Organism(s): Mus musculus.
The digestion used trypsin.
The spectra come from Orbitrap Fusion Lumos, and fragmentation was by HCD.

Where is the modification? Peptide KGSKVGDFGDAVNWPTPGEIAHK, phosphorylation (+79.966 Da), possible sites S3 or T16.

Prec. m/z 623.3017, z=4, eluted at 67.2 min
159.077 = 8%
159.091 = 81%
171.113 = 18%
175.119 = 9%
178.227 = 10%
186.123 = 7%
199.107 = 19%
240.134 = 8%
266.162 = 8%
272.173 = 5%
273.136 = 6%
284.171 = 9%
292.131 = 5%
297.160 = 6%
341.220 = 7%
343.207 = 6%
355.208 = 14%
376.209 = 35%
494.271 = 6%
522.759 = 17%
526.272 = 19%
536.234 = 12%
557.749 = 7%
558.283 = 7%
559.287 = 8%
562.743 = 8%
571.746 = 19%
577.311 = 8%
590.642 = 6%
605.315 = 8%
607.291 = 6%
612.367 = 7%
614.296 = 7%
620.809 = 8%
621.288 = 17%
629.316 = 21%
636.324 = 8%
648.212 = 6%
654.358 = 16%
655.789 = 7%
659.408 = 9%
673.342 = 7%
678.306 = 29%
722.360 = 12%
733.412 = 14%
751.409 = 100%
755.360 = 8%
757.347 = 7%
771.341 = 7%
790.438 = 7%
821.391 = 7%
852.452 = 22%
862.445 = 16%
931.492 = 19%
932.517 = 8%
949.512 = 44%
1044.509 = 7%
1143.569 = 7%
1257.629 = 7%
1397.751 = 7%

Modification site S3, peptide KGS[Phospho]KVGDFGDAVNWPTPGEIAHK. Evidence: b13++ at 678.306, y8 at 852.452 and y9 at 949.512. Fits S3. Does not fit T16.

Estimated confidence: very strong
Peak identities: 159.091 -> imm. W, 171.113 -> internal-AV, 186.123 -> b2, 199.107 -> internal-PT, 266.162 -> y2-H2O, 284.171 -> y2, 355.208 -> y3, 376.209 -> y7++, 522.759 -> b11-H3PO4++, 536.234 -> b10++, 559.287 -> y10-H2O++, 562.743 -> b11-H2O++, 571.746 -> b11++, 621.288 -> b12++, 629.316 -> b13-H3PO4++, 654.358 -> y6, 678.306 -> b13++, 722.360 -> b14-H3PO4++, 751.409 -> y7, 771.341 -> b14++, 852.452 -> y8, 931.492 -> y9-H2O, 949.512 -> y9, 1044.509 -> b11-H3PO4, 1143.569 -> b12-H3PO4, 1257.629 -> b13-H3PO4